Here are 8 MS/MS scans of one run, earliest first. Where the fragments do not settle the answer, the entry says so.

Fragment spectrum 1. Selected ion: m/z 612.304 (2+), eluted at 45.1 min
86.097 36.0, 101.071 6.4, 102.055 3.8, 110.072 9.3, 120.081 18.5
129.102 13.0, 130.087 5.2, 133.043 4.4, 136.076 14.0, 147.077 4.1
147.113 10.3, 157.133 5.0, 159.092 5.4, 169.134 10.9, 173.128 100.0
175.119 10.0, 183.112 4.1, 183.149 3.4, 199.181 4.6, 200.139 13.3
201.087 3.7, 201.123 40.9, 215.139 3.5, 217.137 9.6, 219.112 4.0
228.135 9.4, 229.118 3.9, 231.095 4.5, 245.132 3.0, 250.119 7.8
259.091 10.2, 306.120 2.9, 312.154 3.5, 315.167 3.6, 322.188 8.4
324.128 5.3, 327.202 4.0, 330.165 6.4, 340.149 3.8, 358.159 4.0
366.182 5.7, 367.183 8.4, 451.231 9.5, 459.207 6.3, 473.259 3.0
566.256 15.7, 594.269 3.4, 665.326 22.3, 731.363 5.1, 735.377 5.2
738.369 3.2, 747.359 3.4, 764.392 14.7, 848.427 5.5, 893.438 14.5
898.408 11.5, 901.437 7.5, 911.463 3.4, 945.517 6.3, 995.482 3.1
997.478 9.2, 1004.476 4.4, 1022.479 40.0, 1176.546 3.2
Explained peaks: a2 173.128, b2 201.123, y8 1022.479, y5 665.326, imm F 120.081, y4 566.256, y6 764.392, y7 893.438, internal EE 259.091, y1 175.119, y3 451.231, y2 322.188, b3 330.165, b4 459.207, internal EE-CO 231.095, y8-H2O 1004.476, b2-H2O 183.112, internal VEE 358.159, internal VE 229.118, imm E 102.055, internal VEE-H2O 340.149, b3-H2O 312.154
Best match: TVEEVVDEFR isolated at M+1
Confidence: high, 99%
PTMs: none | Chemical formula: C53H83N13O20 | Bonds covered: 8 of 9

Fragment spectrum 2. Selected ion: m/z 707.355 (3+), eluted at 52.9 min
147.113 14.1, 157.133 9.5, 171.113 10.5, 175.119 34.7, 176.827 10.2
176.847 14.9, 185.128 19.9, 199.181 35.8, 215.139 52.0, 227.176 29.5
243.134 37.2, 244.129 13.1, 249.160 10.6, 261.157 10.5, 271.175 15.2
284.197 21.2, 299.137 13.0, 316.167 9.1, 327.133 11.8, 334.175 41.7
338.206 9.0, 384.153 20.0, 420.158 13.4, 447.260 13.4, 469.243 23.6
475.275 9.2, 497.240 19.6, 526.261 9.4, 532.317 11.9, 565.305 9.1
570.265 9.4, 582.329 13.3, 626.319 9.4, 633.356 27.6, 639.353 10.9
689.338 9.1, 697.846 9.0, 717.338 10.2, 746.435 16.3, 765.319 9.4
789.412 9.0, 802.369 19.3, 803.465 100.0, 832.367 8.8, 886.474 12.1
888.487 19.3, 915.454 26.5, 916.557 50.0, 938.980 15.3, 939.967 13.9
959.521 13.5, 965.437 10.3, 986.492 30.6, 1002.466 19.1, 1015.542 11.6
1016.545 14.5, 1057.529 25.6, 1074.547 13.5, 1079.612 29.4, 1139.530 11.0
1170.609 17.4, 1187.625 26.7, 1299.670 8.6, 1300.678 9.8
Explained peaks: a2 215.139, b2 243.134, y1 175.119, y8 1002.466, y16^2 938.980, y9 1139.530, y5 717.338, y16^3 626.319, y9^2 570.265, y6 832.367
Best match: LESTSHILVHGLDMFYTR isolated at M+1
Confidence: medium, 70%
Also possible: another sequence or form - very low, 30%

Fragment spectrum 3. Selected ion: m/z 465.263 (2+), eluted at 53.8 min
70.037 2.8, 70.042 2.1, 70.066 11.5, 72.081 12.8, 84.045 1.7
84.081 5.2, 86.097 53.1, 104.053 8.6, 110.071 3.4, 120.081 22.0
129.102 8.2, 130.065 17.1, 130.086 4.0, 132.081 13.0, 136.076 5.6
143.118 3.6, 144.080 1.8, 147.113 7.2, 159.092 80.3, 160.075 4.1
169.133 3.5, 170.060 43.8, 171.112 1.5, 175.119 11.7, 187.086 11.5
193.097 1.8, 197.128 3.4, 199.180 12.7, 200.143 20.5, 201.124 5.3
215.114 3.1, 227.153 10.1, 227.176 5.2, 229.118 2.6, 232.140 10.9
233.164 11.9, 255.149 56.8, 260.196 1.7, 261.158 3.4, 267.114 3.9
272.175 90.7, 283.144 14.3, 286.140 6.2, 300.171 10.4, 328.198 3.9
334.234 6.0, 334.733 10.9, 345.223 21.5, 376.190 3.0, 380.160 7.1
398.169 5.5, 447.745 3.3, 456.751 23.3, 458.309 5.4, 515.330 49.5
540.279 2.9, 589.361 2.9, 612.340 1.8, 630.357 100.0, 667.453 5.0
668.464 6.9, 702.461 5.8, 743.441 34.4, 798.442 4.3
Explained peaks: y6 630.357, a2 272.175, imm W 159.092, imm L/I 86.097, y5 515.330, y7 743.441, prec-NH3^2 456.751, y3 345.223, internal II-CO 199.180, y1 175.119, y2 232.140, b2 300.171, internal LDG 286.140, y4 458.309, internal LD-CO 201.124, internal II 227.176, y3-NH3 328.198, internal GI-CO 143.118, y2-NH3 215.114, internal LD 229.118, internal GI 171.112
Best match: WLDGIIGR
Confidence: high, 99%
PTMs: none | Chemical formula: C43H68N12O11 | Bonds covered: 7 of 7 | Cleavage: one end was not made by the enzyme

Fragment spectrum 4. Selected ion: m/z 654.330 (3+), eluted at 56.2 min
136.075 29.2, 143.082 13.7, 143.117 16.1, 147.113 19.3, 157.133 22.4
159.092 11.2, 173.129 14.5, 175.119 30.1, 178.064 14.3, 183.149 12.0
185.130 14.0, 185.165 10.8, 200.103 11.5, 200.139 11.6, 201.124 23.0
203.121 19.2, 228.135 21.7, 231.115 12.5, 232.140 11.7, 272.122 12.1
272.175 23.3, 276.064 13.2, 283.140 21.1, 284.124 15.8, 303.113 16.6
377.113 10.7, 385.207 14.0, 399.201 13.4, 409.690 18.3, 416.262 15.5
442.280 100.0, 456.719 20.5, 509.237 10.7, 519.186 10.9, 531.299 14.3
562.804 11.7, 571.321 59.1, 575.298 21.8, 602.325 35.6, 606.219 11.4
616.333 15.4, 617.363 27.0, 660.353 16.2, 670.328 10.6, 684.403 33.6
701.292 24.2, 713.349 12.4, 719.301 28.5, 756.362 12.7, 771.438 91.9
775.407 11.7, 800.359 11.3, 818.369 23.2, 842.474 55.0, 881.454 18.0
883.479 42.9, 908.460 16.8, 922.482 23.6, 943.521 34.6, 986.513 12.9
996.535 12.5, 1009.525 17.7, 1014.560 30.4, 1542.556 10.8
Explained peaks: y4 442.280, y7 771.438, y5 571.321, y8 842.474, y9 943.521, y6 684.403, y10 1014.560, y1 175.119, b7 719.301, b7-H2O 701.292, b8 818.369, internal SL 201.124, internal VQ 228.135, b3 303.113, internal SL-CO 173.129, b2 143.082, internal C(+57.02)D 276.064, y10-H2O 996.535, y11-H2O^2 562.804, y2 232.140, internal VQ-CO 200.139, internal QA 200.103, b6 606.219, b8-H2O 800.359, b5 519.186, internal C(+57.02)DT 377.113
Best match: AAC(+57.02)DTSLVQATASLEPIGR isolated at M+1
Confidence: high, 99%
PTMs: carbamidomethylation on C3 | Chemical formula: C81H138N24O30S | Bonds covered: 15 of 18

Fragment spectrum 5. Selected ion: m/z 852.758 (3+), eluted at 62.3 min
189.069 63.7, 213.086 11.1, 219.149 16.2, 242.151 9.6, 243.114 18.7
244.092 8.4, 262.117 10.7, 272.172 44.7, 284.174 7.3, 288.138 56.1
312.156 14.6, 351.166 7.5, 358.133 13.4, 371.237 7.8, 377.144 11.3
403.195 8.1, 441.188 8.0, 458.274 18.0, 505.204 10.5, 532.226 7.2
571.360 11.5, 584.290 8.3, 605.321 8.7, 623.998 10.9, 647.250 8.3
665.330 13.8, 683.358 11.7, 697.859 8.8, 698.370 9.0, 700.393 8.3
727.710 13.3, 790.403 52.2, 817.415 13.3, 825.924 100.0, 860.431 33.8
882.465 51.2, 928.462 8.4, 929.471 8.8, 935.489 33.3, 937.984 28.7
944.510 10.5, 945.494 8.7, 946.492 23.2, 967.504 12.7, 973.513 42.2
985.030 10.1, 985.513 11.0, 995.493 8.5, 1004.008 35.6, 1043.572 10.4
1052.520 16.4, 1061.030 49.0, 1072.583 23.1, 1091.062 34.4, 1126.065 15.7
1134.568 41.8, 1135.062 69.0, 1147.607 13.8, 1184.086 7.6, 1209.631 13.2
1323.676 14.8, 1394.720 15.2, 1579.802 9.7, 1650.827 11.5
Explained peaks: y15^2 825.924, y20^2 M+1 1135.062, b2 189.069, b3 288.138, y14^2 790.403, y16^2 882.465, y19^2 1061.030, y2 272.172, y8 973.513, y20^2 1134.568, y18^2 1004.008, y7 860.431, y17-NH3^2 937.984, y17^2 946.492, y9 1072.583, y4 458.274, y19-NH3^2 1052.520, y12 1394.720, y11 1323.676, internal NDQ 358.133, y15-NH3^2 817.415, y10 1209.631, y5 571.360, y15 1650.827, internal FND 377.144, internal FN 262.117, internal FNDQ 505.204, y14 1579.802, internal QI 242.151, y12^2 697.859, y10^2 605.321, y18-NH3^2 995.493, internal DQ 244.092, b6-NH3 647.250, y6 700.393, y3 371.237, y21^2 1184.086, b5-NH3 532.226
Best match: GMVFNDQIAGQANHVIC(+57.02)EISVPR isolated at M+1
Confidence: high, 99%
PTMs: carbamidomethylation on C17 | Chemical formula: C109H175N33O34S2 | Bonds covered: 19 of 22

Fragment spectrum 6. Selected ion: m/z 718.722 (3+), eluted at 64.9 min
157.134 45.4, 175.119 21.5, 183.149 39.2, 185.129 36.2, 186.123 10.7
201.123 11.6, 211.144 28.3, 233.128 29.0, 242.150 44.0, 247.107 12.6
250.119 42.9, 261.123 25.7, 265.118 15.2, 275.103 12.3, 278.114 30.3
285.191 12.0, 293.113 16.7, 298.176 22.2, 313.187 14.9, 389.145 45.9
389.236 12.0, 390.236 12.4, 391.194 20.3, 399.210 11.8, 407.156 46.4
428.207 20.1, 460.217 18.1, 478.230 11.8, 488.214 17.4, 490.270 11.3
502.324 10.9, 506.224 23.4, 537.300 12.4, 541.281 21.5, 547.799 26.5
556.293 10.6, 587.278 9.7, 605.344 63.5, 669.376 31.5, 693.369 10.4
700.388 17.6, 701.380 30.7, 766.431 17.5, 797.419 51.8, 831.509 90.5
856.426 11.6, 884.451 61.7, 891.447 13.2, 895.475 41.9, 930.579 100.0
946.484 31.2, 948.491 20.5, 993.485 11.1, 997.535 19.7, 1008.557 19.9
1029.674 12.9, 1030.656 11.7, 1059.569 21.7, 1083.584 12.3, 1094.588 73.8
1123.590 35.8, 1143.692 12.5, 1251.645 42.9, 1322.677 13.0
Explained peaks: y10 1094.588, y8 884.451, y7 797.419, a2 250.119, b8 946.484, b2 278.114, y10^2 547.799, internal PLS 298.176, b9 1059.569, internal PLC(+57.02)GL 541.281, b3 391.194, y9 997.535, y4 390.236, y5 537.300, y3-H2O 285.191, y7^2 399.210, y9-H2O^2 490.270
Best match: NYLKPLC(+57.02)GLPLSPYFSGVK isolated at M+1
Confidence: high, 99%
PTMs: carbamidomethylation on C7 | Chemical formula: C102H157N23O26S | Bonds covered: 9 of 18

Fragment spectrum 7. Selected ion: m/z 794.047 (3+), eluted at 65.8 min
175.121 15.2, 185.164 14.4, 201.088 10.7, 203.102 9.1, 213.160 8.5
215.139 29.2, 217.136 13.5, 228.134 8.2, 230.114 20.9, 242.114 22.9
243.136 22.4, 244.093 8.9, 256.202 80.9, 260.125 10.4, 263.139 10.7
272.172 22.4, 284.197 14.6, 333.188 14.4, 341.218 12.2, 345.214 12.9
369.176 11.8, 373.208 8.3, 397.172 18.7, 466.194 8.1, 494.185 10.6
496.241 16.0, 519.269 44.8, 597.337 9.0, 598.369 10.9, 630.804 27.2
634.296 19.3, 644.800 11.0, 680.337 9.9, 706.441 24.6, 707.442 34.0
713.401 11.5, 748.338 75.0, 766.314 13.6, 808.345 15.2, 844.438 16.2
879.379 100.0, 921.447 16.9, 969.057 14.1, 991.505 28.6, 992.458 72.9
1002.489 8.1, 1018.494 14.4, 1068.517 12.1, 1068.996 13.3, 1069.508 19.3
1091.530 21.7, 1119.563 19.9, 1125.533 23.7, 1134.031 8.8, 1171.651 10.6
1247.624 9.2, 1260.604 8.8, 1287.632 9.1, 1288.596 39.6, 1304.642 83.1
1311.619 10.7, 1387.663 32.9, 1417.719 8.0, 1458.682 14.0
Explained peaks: y7 879.379, y6 748.338, y8 992.458, y4 519.269, b11 1288.596, b12 1387.663, a2 215.139, b10 1125.533, b2 243.136, y9 1091.530, y18^2 M+1 1069.508, y5 634.296, b8 921.447, y1 175.121, y3 333.188, internal VI-CO 185.164, y12 1458.682, y18^2 1068.996, b9 1068.517, b11^2 644.800, y11 1311.619, internal YV 263.139, internal EN 244.093, a11 1260.604, internal VI 213.160
Best match: IENAQDHIFGYVIMNDWSAR isolated at M+1
Confidence: high, 99%
PTMs: none | Chemical formula: C106H155N29O32S | Bonds covered: 12 of 19

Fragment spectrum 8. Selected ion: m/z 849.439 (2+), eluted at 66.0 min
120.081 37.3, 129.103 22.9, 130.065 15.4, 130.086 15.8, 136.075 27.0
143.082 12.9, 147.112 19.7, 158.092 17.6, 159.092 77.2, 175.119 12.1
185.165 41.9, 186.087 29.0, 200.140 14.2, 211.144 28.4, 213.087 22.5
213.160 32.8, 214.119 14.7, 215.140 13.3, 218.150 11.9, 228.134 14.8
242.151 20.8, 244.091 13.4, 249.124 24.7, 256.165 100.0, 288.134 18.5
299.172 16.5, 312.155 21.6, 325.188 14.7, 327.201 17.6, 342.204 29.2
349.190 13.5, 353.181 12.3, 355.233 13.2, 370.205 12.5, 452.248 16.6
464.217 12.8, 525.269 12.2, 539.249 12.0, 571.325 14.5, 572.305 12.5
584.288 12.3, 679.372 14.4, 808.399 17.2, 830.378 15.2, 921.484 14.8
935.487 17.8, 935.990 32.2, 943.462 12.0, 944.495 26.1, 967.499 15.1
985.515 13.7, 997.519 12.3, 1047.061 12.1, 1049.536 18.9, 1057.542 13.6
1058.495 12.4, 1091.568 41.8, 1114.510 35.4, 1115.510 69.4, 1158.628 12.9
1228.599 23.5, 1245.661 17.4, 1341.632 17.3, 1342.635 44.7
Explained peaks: b3 256.165, y10 M+1 1115.510, y12 M+1 1342.635, y10 1114.510, imm Y 136.075, y1-H2O 129.103, y1 147.112, internal LVN 327.201, y12 1341.632, b5-NH3 452.248, y1-NH3 130.086, y2-H2O 200.140, y3 349.190, b4 355.233, b2 143.082, y4 464.217, y2 218.150
Best match: AALVNLGDLTTYDMAK isolated at M+2
Confidence: high, 99%
PTMs: none | Chemical formula: C74H122N18O25S | Bonds covered: 8 of 15

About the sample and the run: Species of origin: Psylliodes chrysocephalus. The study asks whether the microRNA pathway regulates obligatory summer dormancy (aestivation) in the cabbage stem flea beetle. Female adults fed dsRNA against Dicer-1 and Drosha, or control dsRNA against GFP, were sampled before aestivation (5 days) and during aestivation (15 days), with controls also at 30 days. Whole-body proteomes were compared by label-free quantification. The sample: material: whole body, adult females (pool of 4). Proteolytic enzyme: trypsin. Instrument: Q Exactive, HCD.